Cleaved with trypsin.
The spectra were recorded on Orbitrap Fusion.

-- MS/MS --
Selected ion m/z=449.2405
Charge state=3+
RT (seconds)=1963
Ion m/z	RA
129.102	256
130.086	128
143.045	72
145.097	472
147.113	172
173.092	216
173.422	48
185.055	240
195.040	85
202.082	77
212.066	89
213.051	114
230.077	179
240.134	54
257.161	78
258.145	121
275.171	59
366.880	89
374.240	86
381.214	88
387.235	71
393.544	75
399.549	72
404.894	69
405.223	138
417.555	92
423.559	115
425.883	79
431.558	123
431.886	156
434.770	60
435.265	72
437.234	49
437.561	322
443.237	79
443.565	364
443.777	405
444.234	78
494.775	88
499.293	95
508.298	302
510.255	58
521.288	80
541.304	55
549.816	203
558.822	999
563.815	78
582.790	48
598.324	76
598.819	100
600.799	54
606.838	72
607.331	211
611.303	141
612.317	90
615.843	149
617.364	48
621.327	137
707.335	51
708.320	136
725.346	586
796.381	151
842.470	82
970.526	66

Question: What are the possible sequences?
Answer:
1. DNTELRDKVQK - 0.99

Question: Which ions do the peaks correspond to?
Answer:
147.113	y1
275.171	y2
374.240	y3
617.364	y5
387.235	y6^2
443.777	y7^2
508.298	y8^2
558.822	y9^2
615.843	y10^2
230.077	b2
129.102	y1-18
130.086	y1-17
257.161	y2-18
258.145	y2-17
434.770	y7-18^2
435.265	y7-17^2
499.293	y8-18^2
549.816	y9-18^2
606.838	y10-18^2
607.331	y10-17^2
212.066	b2-18
213.051	b2-17
202.082	a2
443.237	prec-18^3
443.565	prec-17^3